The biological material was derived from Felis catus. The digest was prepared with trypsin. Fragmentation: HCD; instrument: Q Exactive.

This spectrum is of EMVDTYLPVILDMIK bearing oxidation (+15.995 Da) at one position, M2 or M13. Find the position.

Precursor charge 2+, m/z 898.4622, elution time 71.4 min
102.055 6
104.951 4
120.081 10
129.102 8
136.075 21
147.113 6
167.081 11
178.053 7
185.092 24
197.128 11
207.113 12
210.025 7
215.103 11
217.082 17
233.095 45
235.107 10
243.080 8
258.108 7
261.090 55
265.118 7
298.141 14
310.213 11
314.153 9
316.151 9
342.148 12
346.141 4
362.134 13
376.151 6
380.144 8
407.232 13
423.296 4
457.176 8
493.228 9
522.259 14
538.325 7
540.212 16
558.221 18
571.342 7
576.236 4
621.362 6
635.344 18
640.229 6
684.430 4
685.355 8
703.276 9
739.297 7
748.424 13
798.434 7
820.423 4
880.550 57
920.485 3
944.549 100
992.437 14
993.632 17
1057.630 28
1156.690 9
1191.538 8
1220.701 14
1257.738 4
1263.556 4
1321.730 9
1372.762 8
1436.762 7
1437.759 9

What is seen for b2 at 261.090, y8 at 944.549 and y9 at 1057.630 fits M13 and does not fit M2. The peptide is EMVDTYLPVILDM(+15.99)IK, with the modification on M13.

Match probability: 99%
Matched peaks: 102.06 [a1] | 129.10 [y1-H2O] | 136.08 [immonium Y] | 147.11 [y1] | 197.13 [internal PV] | 215.10 [internal VD] | 217.08 [internal DT] | 233.10 [a2] | 243.08 [b2-H2O] | 261.09 [b2] | 265.12 [internal TY] | 298.14 [internal VDT-H2O] | 310.21 [internal LPV] | 316.15 [internal VDT] | 342.15 [b3-H2O] | 346.14 [internal MVD] | 362.13 [internal DTY-H2O] | 376.15 [internal LDM(+15.99)] | 380.14 [internal DTY] | 407.23 [y3] | 423.30 [internal LPVI] | 457.18 [b4-H2O] | 493.23 [internal DTYL] | 522.26 [y4] | 538.33 [internal PVILD] | 558.22 [b5-H2O] | 571.34 [y5-CH4SO] | 576.24 [b5] | 635.34 [y5] | 684.43 [y6-CH4SO] | 685.36 [internal PVILDM(+15.99)] | 739.30 [b6] | 748.42 [y6] | 880.55 [y8-CH4SO] | 944.55 [y8] | 993.63 [y9-CH4SO] | 1057.63 [y9] | 1220.70 [y10] | 1257.74 [y11-CH4SO] | 1436.76 [y12] | 1437.76 [y12 iso1]